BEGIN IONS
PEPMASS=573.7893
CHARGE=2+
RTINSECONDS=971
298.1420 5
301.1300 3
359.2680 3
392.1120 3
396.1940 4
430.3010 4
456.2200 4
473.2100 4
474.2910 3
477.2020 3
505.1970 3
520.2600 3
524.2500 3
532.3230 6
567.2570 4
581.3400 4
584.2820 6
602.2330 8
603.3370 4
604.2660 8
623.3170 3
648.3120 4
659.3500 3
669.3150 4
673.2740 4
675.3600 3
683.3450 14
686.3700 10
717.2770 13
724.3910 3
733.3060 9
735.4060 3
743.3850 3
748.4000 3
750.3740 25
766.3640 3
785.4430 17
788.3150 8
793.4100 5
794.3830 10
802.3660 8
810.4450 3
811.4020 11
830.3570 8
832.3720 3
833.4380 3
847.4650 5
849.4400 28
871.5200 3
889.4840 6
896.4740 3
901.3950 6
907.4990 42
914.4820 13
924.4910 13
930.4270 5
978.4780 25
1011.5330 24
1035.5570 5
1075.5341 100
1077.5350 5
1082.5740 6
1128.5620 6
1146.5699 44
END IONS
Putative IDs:
- APEVM[Oxidation]EDLVK - 99%
Molecular formula: C49H83N11O18S; Theoretical neutral mass: 1145.5638 Da; Precursor mass error: +0.2 ppm; Intensity explained: 56%; Cleavages seen: 8 of 9; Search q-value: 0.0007; Source protein: Visinin-like protein 1 (Vsnl1, P62761); Location: 9-18; Taxon: Mus musculus; Precursor neutral mass: 1145.564 Da; Stretches of unproven order: V9-K10
Assignments:
y3: 359.2680
y4: 474.2910
y5: 603.3370
y6: 750.3740
y7: 849.4400
y8: 978.4780
y9: 1075.5341
b3: 298.1420
b6: 673.2740
b7: 788.3150
b8: 901.3950
y6-64: 686.3700
y7-64: 785.4430
y8-64: 914.4820
y9-64: 1011.5330
precursor: 1146.5699
internal-M[Oxidation]ED: 392.1120
internal-PEVM[Oxidation]: 473.2100
internal-EVM[Oxidation]E: 505.1970
internal-PEVM[Oxidation]ED: 717.2770

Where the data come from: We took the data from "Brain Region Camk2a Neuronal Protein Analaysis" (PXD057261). In terms of species, the sample is from Mus musculus. Protease: trypsin. Acquired on timsTOF Pro.